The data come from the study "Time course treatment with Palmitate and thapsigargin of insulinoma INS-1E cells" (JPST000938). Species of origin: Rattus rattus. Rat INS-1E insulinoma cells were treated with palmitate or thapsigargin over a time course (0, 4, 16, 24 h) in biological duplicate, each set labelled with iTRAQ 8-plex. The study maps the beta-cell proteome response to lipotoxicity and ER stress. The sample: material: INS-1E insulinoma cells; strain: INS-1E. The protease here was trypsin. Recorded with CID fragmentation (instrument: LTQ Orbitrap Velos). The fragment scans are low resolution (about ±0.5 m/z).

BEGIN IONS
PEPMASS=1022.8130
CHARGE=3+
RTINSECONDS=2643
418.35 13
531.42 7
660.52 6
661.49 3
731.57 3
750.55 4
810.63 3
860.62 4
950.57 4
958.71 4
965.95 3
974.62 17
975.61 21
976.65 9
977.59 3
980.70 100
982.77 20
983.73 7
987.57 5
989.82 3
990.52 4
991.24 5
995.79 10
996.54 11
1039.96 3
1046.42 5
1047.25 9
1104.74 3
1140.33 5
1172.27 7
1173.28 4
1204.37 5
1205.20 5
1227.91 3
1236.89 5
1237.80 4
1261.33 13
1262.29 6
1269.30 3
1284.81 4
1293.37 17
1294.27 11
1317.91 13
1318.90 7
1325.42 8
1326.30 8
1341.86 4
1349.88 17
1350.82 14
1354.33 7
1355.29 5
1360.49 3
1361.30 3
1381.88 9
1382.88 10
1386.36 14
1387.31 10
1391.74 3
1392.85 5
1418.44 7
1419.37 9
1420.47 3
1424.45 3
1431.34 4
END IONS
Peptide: [iTRAQ8plex]-LIEAEDNM[Dioxidation]NC[Carbamidomethyl]QMSNITVTYRDGR (unlikely); alternatively [iTRAQ8plex]-LIEAEDNMNC[Carbamidomethyl]QM[Dioxidation]SNITVTYRDGR (unlikely)
The peaks do not settle the modification site.
Fragment assignments, taking the likeliest candidate:
418.35: b1
531.42: b2
660.52: b3
661.49: b3 M+1
731.57: b4
860.62: b5
950.57: y8-NH3
975.61: b6
976.65: b6 M+1
980.70: y16-H2O++
1046.42: y17++
1418.44: b21++